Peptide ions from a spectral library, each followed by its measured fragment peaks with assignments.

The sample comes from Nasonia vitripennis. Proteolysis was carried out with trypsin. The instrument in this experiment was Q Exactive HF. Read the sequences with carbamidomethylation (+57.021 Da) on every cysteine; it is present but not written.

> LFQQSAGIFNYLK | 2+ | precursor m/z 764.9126
110.071 = 13%
120.081 = 100% [imm(F)]
129.102 = 35% [y1-H2O]
130.086 = 14% [y1-NH3]
136.075 = 46% [imm(Y)]
146.092 = 10%
147.113 = 32% [y1]
157.133 = 11%
159.091 = 10%
165.102 = 10%
175.119 = 20%
185.164 = 11%
187.144 = 11%
199.181 = 14%
201.123 = 11%
215.139 = 11%
233.164 = 74% [a2]
239.114 = 13%
240.096 = 17%
257.124 = 19% [internal QQ]
260.196 = 17% [y2]
261.159 = 37% [b2]
276.133 = 24% [internal FQ]
327.128 = 11%
380.156 = 9%
389.219 = 15% [b3]
423.259 = 10% [y3]
455.188 = 9%
537.305 = 17% [y4]
617.313 = 12%
625.829 = 32% [y11-H2O++]
684.372 = 39% [y5]
854.476 = 47% [y7]
925.517 = 30% [y8]
1012.547 = 60% [y9]
1123.577 = 29% [y10-NH3]
1140.606 = 25% [y10]
1251.644 = 20% [y11-NH3]
1252.625 = 9%
1268.660 = 11% [y11]
Reliability: very high

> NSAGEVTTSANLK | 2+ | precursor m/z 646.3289
110.071 = 7%
129.066 = 12% [internal AG]
129.102 = 12% [y1-H2O]
131.082 = 4% [internal SA-CO]
147.112 = 13% [y1]
157.061 = 17%
159.076 = 4% [internal SA]
174.087 = 41% [a2]
175.119 = 7%
184.071 = 10% [b2-H2O]
185.055 = 8% [b2-NH3]
187.072 = 12% [internal GE]
196.145 = 7%
197.128 = 7%
202.082 = 86% [b2]
214.155 = 9%
237.098 = 4%
238.081 = 7%
255.108 = 20% [b3-H2O]
256.090 = 15% [b3-NH3]
258.108 = 14% [internal AGE]
273.118 = 39% [b3]
313.113 = 4% [b4-NH3]
330.140 = 11% [b4]
345.140 = 4% [internal SAGE]
374.240 = 14% [y3]
442.157 = 10% [b5-NH3]
445.277 = 11% [y4]
459.181 = 14% [b5]
532.311 = 15% [y5]
633.357 = 32% [y6]
639.963 = 9%
734.403 = 95% [y7]
833.471 = 65% [y8]
847.382 = 10% [b9]
962.524 = 18%
963.513 = 8%
1019.537 = 100% [y10]
1090.569 = 41% [y11]
1187.595 = 8%
Reliability: very high